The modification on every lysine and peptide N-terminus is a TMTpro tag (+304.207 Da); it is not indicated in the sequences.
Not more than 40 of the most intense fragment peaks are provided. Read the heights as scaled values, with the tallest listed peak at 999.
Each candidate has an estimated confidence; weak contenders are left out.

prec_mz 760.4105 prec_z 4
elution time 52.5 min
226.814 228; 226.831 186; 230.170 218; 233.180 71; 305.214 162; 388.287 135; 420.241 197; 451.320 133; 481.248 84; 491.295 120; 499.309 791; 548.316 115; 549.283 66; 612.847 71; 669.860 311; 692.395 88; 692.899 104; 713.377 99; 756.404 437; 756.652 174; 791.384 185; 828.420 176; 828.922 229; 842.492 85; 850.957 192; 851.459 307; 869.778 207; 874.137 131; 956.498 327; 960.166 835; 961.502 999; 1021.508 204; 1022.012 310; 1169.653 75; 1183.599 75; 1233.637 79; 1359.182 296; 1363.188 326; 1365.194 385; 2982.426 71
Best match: DEKNQDSTELTGDINYRK, probability 0.99
Molecular formula: C111[13C]21H215N29[15N]6O45; Theoretical neutral mass: 3037.6138 Da; Precursor error: -0.3 ppm; Backbone bonds with an ion: 10 of 17; Protein match: Serine protein kinase (prkA, Q6MR70); Location: 257-274; Protein's organism: Bdellovibrio bacteriovorus; Observed mass: 3037.613 Da; Stretches of unproven order: Q5-D6, T8-E9, L10-T11, G12-D13, I14-R17
Assigned peaks: intact tag 305.214, b1 420.241, y1 451.320, b3^2+ 491.295, y5^2+ 499.309, b4^2+ 548.316, b2 549.283, b6^2+ 669.860, y9^2+ 692.395, y9^2+ M+1 692.899, b7^2+ 713.377, b9^2+ 828.420, b9^2+ M+1 828.922, y12^2+ 850.957, y12^2+ M+1 851.459, b13^2+ 1021.508, b13^2+ M+1 1022.012, y7 1169.653

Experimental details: Sample: Bdellovibrio bacteriovorus HD100. The sample: strain: HD100 and K-12 MG1655; material: cell pellet; genotype: wild type; medium: Ca/HEPES buffer. Enzyme used for proteolysis: trypsin. The data come from Orbitrap Fusion Lumos.